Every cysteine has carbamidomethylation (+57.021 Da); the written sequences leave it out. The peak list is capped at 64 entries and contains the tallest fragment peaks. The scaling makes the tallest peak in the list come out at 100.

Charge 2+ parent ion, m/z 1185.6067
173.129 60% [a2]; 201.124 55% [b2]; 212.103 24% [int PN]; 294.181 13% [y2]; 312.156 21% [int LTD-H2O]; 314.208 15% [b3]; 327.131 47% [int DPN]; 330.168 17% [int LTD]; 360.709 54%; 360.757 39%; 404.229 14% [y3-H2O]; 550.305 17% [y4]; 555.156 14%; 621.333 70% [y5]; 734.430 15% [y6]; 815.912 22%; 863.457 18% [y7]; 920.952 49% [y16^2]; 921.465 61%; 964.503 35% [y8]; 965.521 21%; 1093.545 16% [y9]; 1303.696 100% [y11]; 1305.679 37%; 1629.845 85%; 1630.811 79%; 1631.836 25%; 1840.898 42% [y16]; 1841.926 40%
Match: SILTDPNPDNPLETEIAQQFK
ID confidence: 99%
PTMs: none; Theoretical neutral mass: 2369.1751 Da; Precursor error: +10.0 ppm; Share of listed intensity explained: 57%; Bonds covered: 11 of 20; Source protein: Ubiquitin conjugating enzyme E2 B (ubcB, Q94490); Organism: Dictyostelium discoideum; Precursor neutral mass: 2369.199 Da; Order not shown by the fragments: S1-I2, T4-D5, P6-N10, P11-L12, F20-K21

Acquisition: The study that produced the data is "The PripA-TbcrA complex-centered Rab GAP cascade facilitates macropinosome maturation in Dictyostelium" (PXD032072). Organism: Dictyostelium discoideum. The proteins had been digested by trypsin. Spectra were acquired by HCD fragmentation; the instrument was Q Exactive.